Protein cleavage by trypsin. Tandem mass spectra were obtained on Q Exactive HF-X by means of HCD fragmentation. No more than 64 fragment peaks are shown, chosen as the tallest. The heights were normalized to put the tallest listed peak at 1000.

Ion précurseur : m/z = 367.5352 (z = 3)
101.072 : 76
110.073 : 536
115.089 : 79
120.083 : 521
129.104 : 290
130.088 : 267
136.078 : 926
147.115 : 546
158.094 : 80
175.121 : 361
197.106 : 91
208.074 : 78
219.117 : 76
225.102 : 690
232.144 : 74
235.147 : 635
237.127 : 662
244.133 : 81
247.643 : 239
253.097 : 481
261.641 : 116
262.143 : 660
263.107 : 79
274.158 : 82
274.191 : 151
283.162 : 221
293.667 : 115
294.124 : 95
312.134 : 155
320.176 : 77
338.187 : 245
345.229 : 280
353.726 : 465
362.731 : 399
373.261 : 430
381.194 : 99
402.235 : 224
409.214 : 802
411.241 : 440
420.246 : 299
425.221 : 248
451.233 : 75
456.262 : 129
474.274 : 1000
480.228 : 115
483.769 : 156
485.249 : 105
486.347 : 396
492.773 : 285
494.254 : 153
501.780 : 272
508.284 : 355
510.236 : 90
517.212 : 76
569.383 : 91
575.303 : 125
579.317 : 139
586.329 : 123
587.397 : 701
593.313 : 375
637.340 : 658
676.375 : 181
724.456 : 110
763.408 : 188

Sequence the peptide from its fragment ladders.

Precursor at m/z 367.5352 and 3+, hence neutral mass 1099.584 Da.

The y ladder begins at 19.018 (water plus a proton) and is read from the C-terminus:
y1 147.115: +128.097 = K
y2 262.143: +115.028 = D
y3 409.214: +147.071 = F
y4 508.284: +99.070 = V
y5 579.317: +71.033 = A
y6 676.375: +97.058 = P
y7 763.408: +87.033 = S
Between the last y ion and the whole peptide (MH+): 337.18 = residues left unassigned

b series, N-terminal residue first, counted from a proton (1.007):
b? 338.187: +337.180 = residues left unassigned
b? 425.221: +87.034 = S
b? 593.313: +168.092 = a mass that would fit A + P

So far the sequence reads {337.180}SPAVFDK, with masses in place of the unread parts.

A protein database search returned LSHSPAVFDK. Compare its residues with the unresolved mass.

Gap 337.180 -> LSH (337.175)
Calculated mass 1099.566 Da; observed 1099.584 Da.

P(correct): 0.99
Matched peaks: 147.115 y1; 262.143 y2; 409.214 y3; 508.284 y4; 579.317 y5; 676.375 y6; 763.408 y7; 494.254 y9^2; 338.187 b3; 425.221 b4; 261.641 b5^2; 593.313 b6; 129.104 y1-H2O; 130.088 y1-NH3; 244.133 y2-H2O; 485.249 y9-H2O^2; 320.176 b3-H2O; 575.303 b6-H2O; 294.124 int SHS-H2O; 312.134 int SHS; 110.073 immonium H; 120.083 immonium F